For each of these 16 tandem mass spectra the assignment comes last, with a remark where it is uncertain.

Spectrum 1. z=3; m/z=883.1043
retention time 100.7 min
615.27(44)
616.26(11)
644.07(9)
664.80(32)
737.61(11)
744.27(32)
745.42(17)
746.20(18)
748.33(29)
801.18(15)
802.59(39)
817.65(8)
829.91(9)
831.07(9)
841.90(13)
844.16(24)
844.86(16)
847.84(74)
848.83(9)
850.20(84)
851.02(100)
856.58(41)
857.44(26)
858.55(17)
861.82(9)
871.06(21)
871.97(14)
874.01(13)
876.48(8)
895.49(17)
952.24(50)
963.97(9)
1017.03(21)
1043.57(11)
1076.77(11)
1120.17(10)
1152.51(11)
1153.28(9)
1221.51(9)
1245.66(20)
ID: [TMT6plex]-GSAEGTSDLEQEGLGEIEPTEIR selected as M+1, 60%
Precursor neutral mass: 2646.291 Da (M+1 peak)
Ion assignments:
615.27(44) [y5]
616.26(11) [y5 isotope]
644.07(9) [n/a]
664.80(32) [n/a]
737.61(11) [n/a]
744.27(32) [y6]
745.42(17) [y6 isotope]
746.20(18) [b13²⁺]
748.33(29) [n/a]
801.18(15) [n/a]
802.59(39) [b14²⁺]
817.65(8) [n/a]
829.91(9) [n/a]
831.07(9) [b15²⁺]
841.90(13) [n/a]
844.16(24) [n/a]
844.86(16) [n/a]
847.84(74) [n/a]
848.83(9) [n/a]
850.20(84) [n/a]
851.02(100) [n/a]
856.58(41) [n/a]
857.44(26) [n/a]
858.55(17) [n/a]
861.82(9) [n/a]
871.06(21) [n/a]
871.97(14) [n/a]
874.01(13) [n/a]
876.48(8) [n/a]
895.49(17) [b16²⁺]
952.24(50) [b17²⁺]
963.97(9) [n/a]
1017.03(21) [n/a]
1043.57(11) [y9]
1076.77(11) [n/a]
1120.17(10) [n/a]
1152.51(11) [n/a]
1153.28(9) [n/a]
1221.51(9) [n/a]
1245.66(20) [n/a]

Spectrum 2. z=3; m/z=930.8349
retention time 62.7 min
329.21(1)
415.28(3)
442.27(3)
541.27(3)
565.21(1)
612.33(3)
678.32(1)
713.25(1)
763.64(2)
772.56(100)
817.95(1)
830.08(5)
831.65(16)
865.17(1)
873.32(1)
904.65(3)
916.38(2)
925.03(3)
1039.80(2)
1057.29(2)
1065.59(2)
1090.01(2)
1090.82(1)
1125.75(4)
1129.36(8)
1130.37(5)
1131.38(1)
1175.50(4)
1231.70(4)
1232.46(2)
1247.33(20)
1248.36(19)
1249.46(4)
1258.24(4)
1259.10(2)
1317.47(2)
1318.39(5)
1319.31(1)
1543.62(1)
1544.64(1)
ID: [TMT6plex]-VLVATC[Carbamidomethyl]TSAN[Deamidated]GK[TMT6plex]PPSAVSWETR, 98%
Error: +1.5 ppm | Precursor neutral mass: 2789.483 Da
Ion assignments:
329.21(1) [n/a]
415.28(3) [n/a]
442.27(3) [b2]
541.27(3) [b3]
565.21(1) [n/a]
612.33(3) [b4]
678.32(1) [n/a]
713.25(1) [n/a]
763.64(2) [n/a]
772.56(100) [y12²⁺]
817.95(1) [n/a]
830.08(5) [y13²⁺]
831.65(16) [b12²⁺]
865.17(1) [n/a]
873.32(1) [n/a]
904.65(3) [n/a]
916.38(2) [n/a]
925.03(3) [precursor-H2O³⁺]
1039.80(2) [n/a]
1057.29(2) [n/a]
1065.59(2) [n/a]
1090.01(2) [n/a]
1090.82(1) [n/a]
1125.75(4) [y19²⁺]
1129.36(8) [y10]
1130.37(5) [y10 isotope]
1131.38(1) [n/a]
1175.50(4) [y20²⁺]
1231.70(4) [y21²⁺]
1232.46(2) [n/a]
1247.33(20) [n/a]
1248.36(19) [n/a]
1249.46(4) [n/a]
1258.24(4) [b20²⁺]
1259.10(2) [n/a]
1317.47(2) [n/a]
1318.39(5) [n/a]
1319.31(1) [n/a]
1543.62(1) [n/a]
1544.64(1) [n/a]

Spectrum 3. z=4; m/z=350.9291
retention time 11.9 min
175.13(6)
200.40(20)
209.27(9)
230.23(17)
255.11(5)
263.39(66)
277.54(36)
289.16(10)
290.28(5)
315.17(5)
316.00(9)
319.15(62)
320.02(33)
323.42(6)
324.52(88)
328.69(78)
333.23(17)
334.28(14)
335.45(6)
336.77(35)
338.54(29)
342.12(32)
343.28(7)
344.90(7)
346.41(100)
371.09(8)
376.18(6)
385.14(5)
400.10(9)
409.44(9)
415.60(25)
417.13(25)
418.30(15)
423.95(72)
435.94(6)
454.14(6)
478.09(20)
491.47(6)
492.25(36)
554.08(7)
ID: [TMT6plex]-WHYEHQNR selected as M+2, 99%
Precursor neutral mass: 1399.687 Da (M+2 peak)
Ion assignments:
175.13(6) [y1]
200.40(20) [n/a]
209.27(9) [y3²⁺]
230.23(17) [n/a]
255.11(5) [n/a]
263.39(66) [n/a]
277.54(36) [y4²⁺ or b2²⁺]
289.16(10) [y2]
290.28(5) [n/a]
315.17(5) [n/a]
316.00(9) [n/a]
319.15(62) [n/a]
320.02(33) [n/a]
323.42(6) [n/a]
324.52(88) [n/a]
328.69(78) [n/a]
333.23(17) [y5-H2O²⁺]
334.28(14) [n/a]
335.45(6) [n/a]
336.77(35) [n/a]
338.54(29) [n/a]
342.12(32) [y5²⁺]
343.28(7) [n/a]
344.90(7) [n/a]
346.41(100) [n/a]
371.09(8) [n/a]
376.18(6) [n/a]
385.14(5) [n/a]
400.10(9) [y3-NH3]
409.44(9) [n/a]
415.60(25) [n/a]
417.13(25) [y3]
418.30(15) [n/a]
423.95(72) [y6²⁺]
435.94(6) [n/a]
454.14(6) [n/a]
478.09(20) [n/a]
491.47(6) [n/a]
492.25(36) [n/a]
554.08(7) [n/a]

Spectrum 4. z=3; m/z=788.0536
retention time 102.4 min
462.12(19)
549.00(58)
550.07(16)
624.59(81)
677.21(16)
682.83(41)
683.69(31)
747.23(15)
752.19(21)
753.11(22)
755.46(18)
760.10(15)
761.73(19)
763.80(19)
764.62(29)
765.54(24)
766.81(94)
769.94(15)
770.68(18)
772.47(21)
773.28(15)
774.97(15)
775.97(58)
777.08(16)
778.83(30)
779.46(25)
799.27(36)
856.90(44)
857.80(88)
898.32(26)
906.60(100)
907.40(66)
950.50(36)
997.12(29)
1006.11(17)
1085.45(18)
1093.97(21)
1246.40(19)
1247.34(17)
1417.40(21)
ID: [TMT6plex]-ESASSSEVTSAVYNAVSEGTR selected as M+2, 90%
Precursor neutral mass: 2361.139 Da (M+2 peak)
Ion assignments:
462.12(19) [y4]
549.00(58) [n/a]
550.07(16) [n/a]
624.59(81) [b11-H2O²⁺]
677.21(16) [n/a]
682.83(41) [b12²⁺]
683.69(31) [n/a]
747.23(15) [n/a]
752.19(21) [n/a]
753.11(22) [n/a]
755.46(18) [b13-H2O²⁺]
760.10(15) [n/a]
761.73(19) [n/a]
763.80(19) [n/a]
764.62(29) [b13²⁺]
765.54(24) [n/a]
766.81(94) [n/a]
769.94(15) [n/a]
770.68(18) [n/a]
772.47(21) [n/a]
773.28(15) [n/a]
774.97(15) [n/a]
775.97(58) [n/a]
777.08(16) [n/a]
778.83(30) [n/a]
779.46(25) [n/a]
799.27(36) [n/a]
856.90(44) [b15²⁺]
857.80(88) [n/a]
898.32(26) [n/a]
906.60(100) [b16²⁺]
907.40(66) [n/a]
950.50(36) [n/a]
997.12(29) [n/a]
1006.11(17) [n/a]
1085.45(18) [n/a]
1093.97(21) [b20²⁺]
1246.40(19) [n/a]
1247.34(17) [n/a]
1417.40(21) [n/a]

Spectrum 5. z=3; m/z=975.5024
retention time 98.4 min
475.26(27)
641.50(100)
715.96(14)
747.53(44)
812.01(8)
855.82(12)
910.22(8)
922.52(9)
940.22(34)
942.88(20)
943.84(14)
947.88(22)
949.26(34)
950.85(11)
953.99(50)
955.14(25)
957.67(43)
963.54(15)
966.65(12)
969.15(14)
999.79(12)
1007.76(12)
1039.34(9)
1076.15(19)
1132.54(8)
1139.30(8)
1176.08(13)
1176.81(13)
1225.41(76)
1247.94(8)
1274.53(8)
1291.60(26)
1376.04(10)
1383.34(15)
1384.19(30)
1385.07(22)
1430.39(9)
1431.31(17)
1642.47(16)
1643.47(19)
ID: [TMT6plex]-LTESLHEVYEPDWYGREDVK[TMT6plex] selected as M+1, 99%
Precursor neutral mass: 2923.485 Da (M+1 peak)
Ion assignments:
475.26(27) [y2]
641.50(100) [y8²⁺]
715.96(14) [b10²⁺]
747.53(44) [y10²⁺]
812.01(8) [y11²⁺]
855.82(12) [n/a]
910.22(8) [n/a]
922.52(9) [n/a]
940.22(34) [n/a]
942.88(20) [y13²⁺]
943.84(14) [n/a]
947.88(22) [n/a]
949.26(34) [n/a]
950.85(11) [n/a]
953.99(50) [n/a]
955.14(25) [n/a]
957.67(43) [n/a]
963.54(15) [n/a]
966.65(12) [n/a]
969.15(14) [precursor-H2O³⁺]
999.79(12) [n/a]
1007.76(12) [y14²⁺]
1039.34(9) [b7]
1076.15(19) [y15²⁺]
1132.54(8) [y16²⁺]
1139.30(8) [n/a]
1176.08(13) [y17²⁺]
1176.81(13) [n/a]
1225.41(76) [b18²⁺]
1247.94(8) [n/a]
1274.53(8) [b19²⁺]
1291.60(26) [y19²⁺]
1376.04(10) [n/a]
1383.34(15) [n/a]
1384.19(30) [n/a]
1385.07(22) [n/a]
1430.39(9) [n/a]
1431.31(17) [n/a]
1642.47(16) [n/a]
1643.47(19) [n/a]

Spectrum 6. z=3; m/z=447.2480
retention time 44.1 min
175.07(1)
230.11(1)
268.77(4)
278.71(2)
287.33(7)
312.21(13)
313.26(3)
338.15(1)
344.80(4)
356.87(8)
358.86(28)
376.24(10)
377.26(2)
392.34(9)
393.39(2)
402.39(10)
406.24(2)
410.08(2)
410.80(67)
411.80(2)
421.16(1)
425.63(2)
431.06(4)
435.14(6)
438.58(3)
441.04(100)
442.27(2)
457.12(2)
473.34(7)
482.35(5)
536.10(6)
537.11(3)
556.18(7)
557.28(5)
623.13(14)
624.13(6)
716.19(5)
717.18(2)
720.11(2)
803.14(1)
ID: [TMT6plex]-VQVC[Carbamidomethyl]SC[Carbamidomethyl]K[TMT6plex] selected as M+1, 98%
Precursor neutral mass: 1338.722 Da (M+1 peak)
Ion assignments:
175.07(1) [n/a]
230.11(1) [n/a]
268.77(4) [n/a]
278.71(2) [n/a]
287.33(7) [n/a]
312.21(13) [y3²⁺]
313.26(3) [n/a]
338.15(1) [n/a]
344.80(4) [n/a]
356.87(8) [n/a]
358.86(28) [b4²⁺]
376.24(10) [y1]
377.26(2) [y1 isotope]
392.34(9) [y4²⁺]
393.39(2) [n/a]
402.39(10) [b5²⁺]
406.24(2) [n/a]
410.08(2) [n/a]
410.80(67) [n/a]
411.80(2) [n/a]
421.16(1) [n/a]
425.63(2) [n/a]
431.06(4) [n/a]
435.14(6) [n/a]
438.58(3) [n/a]
441.04(100) [precursor-H2O³⁺]
442.27(2) [n/a]
457.12(2) [b2]
473.34(7) [n/a]
482.35(5) [n/a]
536.10(6) [y2]
537.11(3) [y2 isotope]
556.18(7) [b3]
557.28(5) [n/a]
623.13(14) [y3]
624.13(6) [y3 isotope]
716.19(5) [b4]
717.18(2) [b4 isotope]
720.11(2) [n/a]
803.14(1) [n/a]

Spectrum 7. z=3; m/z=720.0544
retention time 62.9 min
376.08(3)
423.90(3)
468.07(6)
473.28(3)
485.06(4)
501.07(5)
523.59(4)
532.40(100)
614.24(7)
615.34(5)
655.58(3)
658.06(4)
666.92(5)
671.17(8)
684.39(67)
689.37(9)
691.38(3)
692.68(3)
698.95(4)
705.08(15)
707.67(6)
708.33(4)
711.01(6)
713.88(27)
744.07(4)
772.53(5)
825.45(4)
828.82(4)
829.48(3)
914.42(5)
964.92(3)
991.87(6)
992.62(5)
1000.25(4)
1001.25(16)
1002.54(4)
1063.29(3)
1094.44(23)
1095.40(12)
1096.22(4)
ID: [TMT6plex]-TGLLGPGPGDGC[Carbamidomethyl]FTLPGRR selected as M+1, 99%
Precursor neutral mass: 2157.141 Da (M+1 peak)
Ion assignments:
376.08(3) [n/a]
423.90(3) [n/a]
468.07(6) [y4-NH3]
473.28(3) [n/a]
485.06(4) [y4]
501.07(5) [b3]
523.59(4) [n/a]
532.40(100) [y9²⁺]
614.24(7) [b4]
615.34(5) [n/a]
655.58(3) [n/a]
658.06(4) [n/a]
666.92(5) [n/a]
671.17(8) [b5]
684.39(67) [n/a]
689.37(9) [n/a]
691.38(3) [n/a]
692.68(3) [n/a]
698.95(4) [n/a]
705.08(15) [n/a]
707.67(6) [n/a]
708.33(4) [n/a]
711.01(6) [n/a]
713.88(27) [precursor-H2O³⁺]
744.07(4) [n/a]
772.53(5) [n/a]
825.45(4) [n/a]
828.82(4) [y16²⁺]
829.48(3) [n/a]
914.42(5) [n/a]
964.92(3) [n/a]
991.87(6) [b18²⁺]
992.62(5) [n/a]
1000.25(4) [n/a]
1001.25(16) [n/a]
1002.54(4) [n/a]
1063.29(3) [y9]
1094.44(23) [b10]
1095.40(12) [b10 isotope]
1096.22(4) [n/a]

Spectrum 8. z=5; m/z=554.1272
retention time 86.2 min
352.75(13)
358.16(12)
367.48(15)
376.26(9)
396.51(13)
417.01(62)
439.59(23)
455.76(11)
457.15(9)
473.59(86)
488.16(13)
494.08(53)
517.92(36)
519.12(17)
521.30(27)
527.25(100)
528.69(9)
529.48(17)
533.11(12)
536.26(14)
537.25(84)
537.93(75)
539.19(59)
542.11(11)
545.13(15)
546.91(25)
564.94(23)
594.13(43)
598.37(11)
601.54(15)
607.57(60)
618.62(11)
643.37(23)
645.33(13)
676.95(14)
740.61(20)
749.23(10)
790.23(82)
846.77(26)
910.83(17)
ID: [TMT6plex]-VGLTHTMEHEDVIQIVK[TMT6plex]K[TMT6plex] selected as M+2, 99%
Precursor neutral mass: 2765.600 Da (M+2 peak)
Ion assignments:
352.75(13) [n/a]
358.16(12) [n/a]
367.48(15) [y2²⁺]
376.26(9) [y1]
396.51(13) [n/a]
417.01(62) [y3²⁺]
439.59(23) [n/a]
455.76(11) [b10³⁺]
457.15(9) [n/a]
473.59(86) [y4²⁺]
488.16(13) [n/a]
494.08(53) [b11³⁺]
517.92(36) [n/a]
519.12(17) [n/a]
521.30(27) [n/a]
527.25(100) [b12³⁺]
528.69(9) [n/a]
529.48(17) [n/a]
533.11(12) [n/a]
536.26(14) [n/a]
537.25(84) [n/a]
537.93(75) [n/a]
539.19(59) [n/a]
542.11(11) [n/a]
545.13(15) [n/a]
546.91(25) [n/a]
564.94(23) [n/a]
594.13(43) [y6²⁺]
598.37(11) [n/a]
601.54(15) [n/a]
607.57(60) [b14³⁺]
618.62(11) [b9²⁺]
643.37(23) [y12³⁺ or y7²⁺]
645.33(13) [n/a]
676.95(14) [y13³⁺]
740.61(20) [b11²⁺]
749.23(10) [n/a]
790.23(82) [b12²⁺]
846.77(26) [b13²⁺]
910.83(17) [b14²⁺]

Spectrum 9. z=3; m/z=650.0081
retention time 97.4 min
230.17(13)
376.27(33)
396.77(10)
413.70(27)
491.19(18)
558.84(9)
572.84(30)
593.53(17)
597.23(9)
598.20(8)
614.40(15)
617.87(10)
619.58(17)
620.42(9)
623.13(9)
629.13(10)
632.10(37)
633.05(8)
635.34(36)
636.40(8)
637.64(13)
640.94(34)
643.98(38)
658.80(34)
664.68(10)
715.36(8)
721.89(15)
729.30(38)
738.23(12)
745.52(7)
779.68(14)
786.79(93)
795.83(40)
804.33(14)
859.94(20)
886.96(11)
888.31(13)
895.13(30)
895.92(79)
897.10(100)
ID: [TMT6plex]-C[Carbamidomethyl]LELFTELAEDK[TMT6plex] and a sodium ion in place of a proton (+21.982 Da), position not fixed by the fragments, 90%
Precursor neutral mass: 1947.002 Da
Ion assignments:
230.17(13) [n/a]
376.27(33) [y1]
396.77(10) [n/a]
413.70(27) [n/a]
491.19(18) [y2]
558.84(9) [n/a]
572.84(30) [b7²⁺]
593.53(17) [n/a]
597.23(9) [n/a]
598.20(8) [n/a]
614.40(15) [n/a]
617.87(10) [n/a]
619.58(17) [n/a]
620.42(9) [n/a]
623.13(9) [n/a]
629.13(10) [b8²⁺]
632.10(37) [b3]
633.05(8) [b3 isotope]
635.34(36) [n/a]
636.40(8) [n/a]
637.64(13) [n/a]
640.94(34) [n/a]
643.98(38) [precursor-H2O³⁺]
658.80(34) [y9²⁺]
664.68(10) [b9²⁺]
715.36(8) [n/a]
721.89(15) [n/a]
729.30(38) [b10²⁺]
738.23(12) [n/a]
745.52(7) [b4]
779.68(14) [y11²⁺]
786.79(93) [b11²⁺]
795.83(40) [n/a]
804.33(14) [y5]
859.94(20) [n/a]
886.96(11) [n/a]
888.31(13) [n/a]
895.13(30) [n/a]
895.92(79) [n/a]
897.10(100) [n/a]

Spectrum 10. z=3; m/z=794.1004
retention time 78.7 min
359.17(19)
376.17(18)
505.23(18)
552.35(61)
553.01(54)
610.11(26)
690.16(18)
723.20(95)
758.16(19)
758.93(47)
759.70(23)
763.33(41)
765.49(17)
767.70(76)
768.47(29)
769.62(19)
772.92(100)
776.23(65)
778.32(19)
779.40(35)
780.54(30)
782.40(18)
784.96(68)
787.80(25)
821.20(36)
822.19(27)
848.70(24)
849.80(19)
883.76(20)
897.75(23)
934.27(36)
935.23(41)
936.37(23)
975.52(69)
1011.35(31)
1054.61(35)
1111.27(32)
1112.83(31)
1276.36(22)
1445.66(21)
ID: [TMT6plex]-EAPYMLPEDVFVEK[TMT6plex]PR selected as M+2, 99%
Precursor neutral mass: 2379.279 Da (M+2 peak)
Ion assignments:
359.17(19) [b1]
376.17(18) [n/a]
505.23(18) [n/a]
552.35(61) [y7²⁺]
553.01(54) [n/a]
610.11(26) [y8²⁺]
690.16(18) [b4]
723.20(95) [y10²⁺]
758.16(19) [y4]
758.93(47) [n/a]
759.70(23) [n/a]
763.33(41) [n/a]
765.49(17) [n/a]
767.70(76) [n/a]
768.47(29) [n/a]
769.62(19) [n/a]
772.92(100) [n/a]
776.23(65) [n/a]
778.32(19) [n/a]
779.40(35) [y11²⁺]
780.54(30) [n/a]
782.40(18) [n/a]
784.96(68) [n/a]
787.80(25) [n/a]
821.20(36) [b5]
822.19(27) [n/a]
848.70(24) [n/a]
849.80(19) [n/a]
883.76(20) [n/a]
897.75(23) [n/a]
934.27(36) [b6]
935.23(41) [n/a]
936.37(23) [n/a]
975.52(69) [y14²⁺]
1011.35(31) [n/a]
1054.61(35) [n/a]
1111.27(32) [n/a]
1112.83(31) [n/a]
1276.36(22) [n/a]
1445.66(21) [n/a]

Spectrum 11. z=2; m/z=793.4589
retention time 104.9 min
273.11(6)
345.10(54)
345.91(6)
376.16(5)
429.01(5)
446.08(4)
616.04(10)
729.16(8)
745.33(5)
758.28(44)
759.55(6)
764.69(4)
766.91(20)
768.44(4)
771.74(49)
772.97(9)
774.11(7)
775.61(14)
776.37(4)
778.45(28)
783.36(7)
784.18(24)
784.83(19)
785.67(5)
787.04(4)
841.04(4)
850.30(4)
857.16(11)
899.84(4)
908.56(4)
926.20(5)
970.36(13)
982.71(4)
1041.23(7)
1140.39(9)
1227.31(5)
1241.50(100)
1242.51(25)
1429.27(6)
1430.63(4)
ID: [TMT6plex]-N[Deamidated]GTILQLAVSPSR, 95%
Error: -0.4 ppm | Precursor neutral mass: 1584.903 Da
Ion assignments:
273.11(6) [n/a]
345.10(54) [b1]
345.91(6) [n/a]
376.16(5) [n/a]
429.01(5) [n/a]
446.08(4) [y4]
616.04(10) [b4 or y6]
729.16(8) [n/a]
745.33(5) [n/a]
758.28(44) [n/a]
759.55(6) [n/a]
764.69(4) [n/a]
766.91(20) [n/a]
768.44(4) [n/a]
771.74(49) [n/a]
772.97(9) [n/a]
774.11(7) [n/a]
775.61(14) [n/a]
776.37(4) [n/a]
778.45(28) [n/a]
783.36(7) [n/a]
784.18(24) [precursor-H2O²⁺]
784.83(19) [n/a]
785.67(5) [n/a]
787.04(4) [n/a]
841.04(4) [n/a]
850.30(4) [n/a]
857.16(11) [y8 or b6]
899.84(4) [n/a]
908.56(4) [n/a]
926.20(5) [n/a]
970.36(13) [y9 or b7]
982.71(4) [n/a]
1041.23(7) [b8]
1140.39(9) [b9]
1227.31(5) [b10]
1241.50(100) [y12]
1242.51(25) [y12 isotope]
1429.27(6) [n/a]
1430.63(4) [n/a]

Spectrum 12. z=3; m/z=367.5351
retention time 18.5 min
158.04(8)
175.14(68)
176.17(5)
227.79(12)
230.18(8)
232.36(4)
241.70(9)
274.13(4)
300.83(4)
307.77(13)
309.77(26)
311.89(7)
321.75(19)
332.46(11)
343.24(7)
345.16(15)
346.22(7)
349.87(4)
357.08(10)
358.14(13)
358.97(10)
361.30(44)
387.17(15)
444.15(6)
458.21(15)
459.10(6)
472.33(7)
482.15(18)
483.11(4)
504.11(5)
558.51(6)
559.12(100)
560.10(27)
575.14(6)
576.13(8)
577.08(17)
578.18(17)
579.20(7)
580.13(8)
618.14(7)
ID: [TMT6plex]-DHC[Carbamidomethyl]ALVR selected as M+1, 99%
Precursor neutral mass: 1099.583 Da (M+1 peak)
Ion assignments:
158.04(8) [y1-NH3]
175.14(68) [y1]
176.17(5) [n/a]
227.79(12) [n/a]
230.18(8) [n/a]
232.36(4) [n/a]
241.70(9) [b2²⁺]
274.13(4) [y2]
300.83(4) [n/a]
307.77(13) [n/a]
309.77(26) [y5²⁺]
311.89(7) [n/a]
321.75(19) [b3²⁺]
332.46(11) [n/a]
343.24(7) [n/a]
345.16(15) [b1]
346.22(7) [n/a]
349.87(4) [n/a]
357.08(10) [b4²⁺]
358.14(13) [n/a]
358.97(10) [n/a]
361.30(44) [precursor-H2O³⁺]
387.17(15) [y3]
444.15(6) [n/a]
458.21(15) [y4]
459.10(6) [y4 isotope]
472.33(7) [n/a]
482.15(18) [b2]
483.11(4) [b2 isotope]
504.11(5) [n/a]
558.51(6) [n/a]
559.12(100) [n/a]
560.10(27) [n/a]
575.14(6) [n/a]
576.13(8) [n/a]
577.08(17) [n/a]
578.18(17) [n/a]
579.20(7) [n/a]
580.13(8) [n/a]
618.14(7) [n/a]

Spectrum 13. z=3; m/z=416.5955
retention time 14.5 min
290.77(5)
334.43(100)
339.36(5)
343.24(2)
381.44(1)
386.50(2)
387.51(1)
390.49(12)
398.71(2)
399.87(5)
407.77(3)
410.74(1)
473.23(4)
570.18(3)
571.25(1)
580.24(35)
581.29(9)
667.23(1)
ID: [TMT6plex]-AHAAPPPK[TMT6plex] selected as M+1, 65%; else [TMT6plex]-PPRPPAARR selected as M+1, 5%
More than one sequence is compatible with the scan.
Precursor neutral mass: 1246.765 Da (M+1 peak)
Ion assignments (top candidate):
290.77(5) [b4²⁺]
334.43(100) [y4²⁺]
339.36(5) [b5²⁺]
343.24(2) [n/a]
381.44(1) [n/a]
386.50(2) [n/a]
387.51(1) [n/a]
390.49(12) [n/a]
398.71(2) [n/a]
399.87(5) [n/a]
407.77(3) [n/a]
410.74(1) [n/a]
473.23(4) [y2]
570.18(3) [y3]
571.25(1) [y3 isotope]
580.24(35) [b4]
581.29(9) [b4 isotope]
667.23(1) [n/a]

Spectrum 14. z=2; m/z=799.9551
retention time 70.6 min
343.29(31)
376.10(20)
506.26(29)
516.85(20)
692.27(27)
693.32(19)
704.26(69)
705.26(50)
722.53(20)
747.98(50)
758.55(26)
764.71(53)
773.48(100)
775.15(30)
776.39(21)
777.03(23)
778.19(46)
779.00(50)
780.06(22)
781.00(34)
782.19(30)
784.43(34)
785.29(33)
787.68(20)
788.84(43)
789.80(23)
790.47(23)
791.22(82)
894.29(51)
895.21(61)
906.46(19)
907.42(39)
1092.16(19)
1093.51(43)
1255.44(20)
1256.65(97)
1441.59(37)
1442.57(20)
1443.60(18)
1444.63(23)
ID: [TMT6plex]-IYWSDLSQK[TMT6plex] selected as M+1, 98%
Precursor neutral mass: 1597.896 Da (M+1 peak)
Ion assignments:
343.29(31) [b1]
376.10(20) [y1]
506.26(29) [b2]
516.85(20) [n/a]
692.27(27) [b3]
693.32(19) [n/a]
704.26(69) [y4]
705.26(50) [n/a]
722.53(20) [n/a]
747.98(50) [n/a]
758.55(26) [n/a]
764.71(53) [n/a]
773.48(100) [n/a]
775.15(30) [n/a]
776.39(21) [n/a]
777.03(23) [n/a]
778.19(46) [n/a]
779.00(50) [n/a]
780.06(22) [n/a]
781.00(34) [n/a]
782.19(30) [n/a]
784.43(34) [n/a]
785.29(33) [n/a]
787.68(20) [n/a]
788.84(43) [n/a]
789.80(23) [n/a]
790.47(23) [precursor-H2O²⁺]
791.22(82) [precursor-NH3²⁺]
894.29(51) [b5]
895.21(61) [n/a]
906.46(19) [y6]
907.42(39) [n/a]
1092.16(19) [n/a]
1093.51(43) [n/a]
1255.44(20) [y8]
1256.65(97) [n/a]
1441.59(37) [n/a]
1442.57(20) [n/a]
1443.60(18) [n/a]
1444.63(23) [n/a]

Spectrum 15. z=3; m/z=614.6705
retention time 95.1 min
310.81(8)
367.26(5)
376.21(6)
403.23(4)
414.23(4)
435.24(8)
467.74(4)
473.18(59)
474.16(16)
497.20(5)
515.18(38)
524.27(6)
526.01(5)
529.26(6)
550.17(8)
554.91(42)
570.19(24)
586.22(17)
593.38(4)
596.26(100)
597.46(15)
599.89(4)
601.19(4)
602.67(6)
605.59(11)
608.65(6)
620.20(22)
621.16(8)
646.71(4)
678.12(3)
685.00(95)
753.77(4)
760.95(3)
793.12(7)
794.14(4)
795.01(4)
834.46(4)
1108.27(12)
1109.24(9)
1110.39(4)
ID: [TMT6plex]-TTMDLMEGIFPK[TMT6plex] selected as M+1, 99%
Precursor neutral mass: 1840.990 Da (M+1 peak)
Ion assignments:
310.81(8) [y3²⁺]
367.26(5) [y4²⁺]
376.21(6) [y1]
403.23(4) [n/a]
414.23(4) [b2-H2O]
435.24(8) [n/a]
467.74(4) [n/a]
473.18(59) [y2]
474.16(16) [y2 isotope]
497.20(5) [n/a]
515.18(38) [n/a]
524.27(6) [n/a]
526.01(5) [n/a]
529.26(6) [n/a]
550.17(8) [n/a]
554.91(42) [b8²⁺]
570.19(24) [n/a]
586.22(17) [n/a]
593.38(4) [n/a]
596.26(100) [n/a]
597.46(15) [n/a]
599.89(4) [n/a]
601.19(4) [n/a]
602.67(6) [n/a]
605.59(11) [n/a]
608.65(6) [n/a]
620.20(22) [y3]
621.16(8) [y3 isotope]
646.71(4) [n/a]
678.12(3) [b4]
685.00(95) [b10²⁺]
753.77(4) [n/a]
760.95(3) [n/a]
793.12(7) [n/a]
794.14(4) [n/a]
795.01(4) [n/a]
834.46(4) [n/a]
1108.27(12) [b8]
1109.24(9) [b8 isotope]
1110.39(4) [n/a]

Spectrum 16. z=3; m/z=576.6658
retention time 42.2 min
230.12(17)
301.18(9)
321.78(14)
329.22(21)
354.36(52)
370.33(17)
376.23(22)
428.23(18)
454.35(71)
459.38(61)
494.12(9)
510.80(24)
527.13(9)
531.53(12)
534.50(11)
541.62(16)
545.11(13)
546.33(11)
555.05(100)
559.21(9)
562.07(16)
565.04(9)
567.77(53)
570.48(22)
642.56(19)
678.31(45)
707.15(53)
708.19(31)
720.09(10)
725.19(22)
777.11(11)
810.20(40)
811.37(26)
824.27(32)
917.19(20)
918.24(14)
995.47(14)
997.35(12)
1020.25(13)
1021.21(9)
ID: [TMT6plex]-VESPPAPLPAHLNR selected as M+1, 99%
Precursor neutral mass: 1726.976 Da (M+1 peak)
Ion assignments:
230.12(17) [n/a]
301.18(9) [a1]
321.78(14) [n/a]
329.22(21) [b1]
354.36(52) [y6²⁺]
370.33(17) [n/a]
376.23(22) [n/a]
428.23(18) [n/a]
454.35(71) [b7²⁺]
459.38(61) [y8²⁺]
494.12(9) [n/a]
510.80(24) [b8²⁺]
527.13(9) [b3-H2O]
531.53(12) [n/a]
534.50(11) [n/a]
541.62(16) [n/a]
545.11(13) [b3]
546.33(11) [n/a]
555.05(100) [n/a]
559.21(9) [b9²⁺]
562.07(16) [n/a]
565.04(9) [n/a]
567.77(53) [n/a]
570.48(22) [precursor-H2O³⁺]
642.56(19) [n/a]
678.31(45) [n/a]
707.15(53) [y6]
708.19(31) [y6 isotope]
720.09(10) [b12²⁺]
725.19(22) [n/a]
777.11(11) [b13²⁺]
810.20(40) [b6]
811.37(26) [b6 isotope]
824.27(32) [n/a]
917.19(20) [y8]
918.24(14) [y8 isotope]
995.47(14) [n/a]
997.35(12) [n/a]
1020.25(13) [b8]
1021.21(9) [b8 isotope]

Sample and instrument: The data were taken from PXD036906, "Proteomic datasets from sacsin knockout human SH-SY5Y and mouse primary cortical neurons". Species: Mus musculus. Proteolysis: trypsin. Spectra were acquired by CID fragmentation. Fragments were measured at unit resolution, so match them within 0.5 m/z.